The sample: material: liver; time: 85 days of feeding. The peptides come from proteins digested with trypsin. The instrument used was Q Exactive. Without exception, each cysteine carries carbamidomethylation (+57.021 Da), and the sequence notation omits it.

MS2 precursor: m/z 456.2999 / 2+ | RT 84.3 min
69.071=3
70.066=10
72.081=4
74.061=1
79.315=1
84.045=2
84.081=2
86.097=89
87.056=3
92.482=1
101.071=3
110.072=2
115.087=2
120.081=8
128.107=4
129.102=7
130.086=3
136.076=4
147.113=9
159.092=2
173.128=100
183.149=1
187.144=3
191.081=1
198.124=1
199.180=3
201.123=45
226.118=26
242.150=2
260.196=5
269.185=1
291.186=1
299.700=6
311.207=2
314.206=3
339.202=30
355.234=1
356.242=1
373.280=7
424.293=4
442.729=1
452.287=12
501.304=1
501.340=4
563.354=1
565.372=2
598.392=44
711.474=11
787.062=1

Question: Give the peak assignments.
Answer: 70.066 -> immonium P | 84.045 -> immonium Q-NH3 | 84.081 -> immonium K-NH3 | 86.097 -> immonium L/I | 101.071 -> immonium Q | 129.102 -> y1-H2O | 130.086 -> y1-NH3 | 147.113 -> y1 | 173.128 -> a2 | 198.124 -> internal-PQ-CO | 201.123 -> b2 | 226.118 -> internal-PQ | 242.150 -> internal-QI | 260.196 -> y2 | 291.186 -> y5-NH3++ | 299.700 -> y5++ | 314.206 -> b3 | 339.202 -> internal-IPQ | 355.234 -> internal-QII | 356.242 -> y6++ | 373.280 -> y3 | 452.287 -> internal-IIPQ | 501.340 -> y4 | 598.392 -> y5 | 711.474 -> y6

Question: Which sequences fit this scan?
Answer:
1. SIIPQIIK (prob. 99%)

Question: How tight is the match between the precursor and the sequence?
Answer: Taking 456.2999 as the calculated m/z, the error equals +0.1 ppm.

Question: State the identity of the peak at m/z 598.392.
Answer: The m/z 598.392 peak is y5, meaning the last 5 residues (PQIIK), charge 1+.

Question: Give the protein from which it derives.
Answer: L-lactate dehydrogenase (ldhba, A0A8C4EDN5), residues 169 to 176.